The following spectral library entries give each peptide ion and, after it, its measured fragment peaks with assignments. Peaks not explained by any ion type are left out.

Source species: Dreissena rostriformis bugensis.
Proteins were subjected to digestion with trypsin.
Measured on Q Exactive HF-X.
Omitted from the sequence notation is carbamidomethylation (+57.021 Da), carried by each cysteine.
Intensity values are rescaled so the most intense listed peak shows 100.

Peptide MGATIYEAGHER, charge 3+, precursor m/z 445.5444
-----
102.0555=16 Imm-E
104.0534=47 Imm-M
110.0719=26 Imm-H
136.0759=100 Imm-Y
175.1193=65 y1
189.0695=16 b2
230.1138=18 int. GAT
498.2427=20 y4
569.2791=39 y5
698.3227=33 y6
861.3871=65 y7
-----
Reliability: confident, 99%